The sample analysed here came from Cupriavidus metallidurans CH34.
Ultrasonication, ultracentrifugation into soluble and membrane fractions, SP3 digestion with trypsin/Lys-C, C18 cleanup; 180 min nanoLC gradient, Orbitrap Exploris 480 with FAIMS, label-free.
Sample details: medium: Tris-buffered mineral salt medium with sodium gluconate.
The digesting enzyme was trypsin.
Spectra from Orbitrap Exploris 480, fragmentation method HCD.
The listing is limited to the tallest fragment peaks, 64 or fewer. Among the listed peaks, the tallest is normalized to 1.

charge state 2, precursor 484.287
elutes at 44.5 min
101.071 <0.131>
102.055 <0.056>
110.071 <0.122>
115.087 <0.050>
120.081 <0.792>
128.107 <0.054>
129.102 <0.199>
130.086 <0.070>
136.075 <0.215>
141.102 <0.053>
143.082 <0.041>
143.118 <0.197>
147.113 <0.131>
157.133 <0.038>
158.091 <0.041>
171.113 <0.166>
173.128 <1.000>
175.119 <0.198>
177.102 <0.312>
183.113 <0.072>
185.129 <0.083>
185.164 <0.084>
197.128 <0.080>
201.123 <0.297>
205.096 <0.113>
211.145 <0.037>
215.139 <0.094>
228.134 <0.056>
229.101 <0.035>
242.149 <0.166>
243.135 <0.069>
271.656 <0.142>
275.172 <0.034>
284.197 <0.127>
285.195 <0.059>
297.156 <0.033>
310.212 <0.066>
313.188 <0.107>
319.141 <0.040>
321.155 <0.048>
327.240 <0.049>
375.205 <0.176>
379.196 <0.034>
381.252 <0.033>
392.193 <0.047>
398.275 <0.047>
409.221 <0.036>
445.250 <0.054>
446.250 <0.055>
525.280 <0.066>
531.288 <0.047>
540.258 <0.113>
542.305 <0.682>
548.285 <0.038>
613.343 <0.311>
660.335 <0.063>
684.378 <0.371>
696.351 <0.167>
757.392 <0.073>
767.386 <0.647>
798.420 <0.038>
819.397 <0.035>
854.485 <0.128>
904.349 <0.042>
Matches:
1. LGLAAPAGAAR | 99%
Modifications: none; Elemental formula: C42H74N14O12; Intensity explained: 31%; From protein: 2-nitropropane dioxygenase, NPD (Rmet_3674, Q1LH30); Taxon: Cupriavidus metallidurans; Neutral mass: 966.559 Da
Annotation: 542.305 is y6, 684.378 is y8, 613.343 is y7, 175.119 is y1, 143.118 is a2, 171.113 is b2, 242.149 is int GLA, 271.656 is y6(2+), 854.485 is y10, 284.197 is b3, 313.188 is int GLAA, 525.280 is y6-17, 445.250 is y5, 158.091 is y1-17, 297.156 is int APAG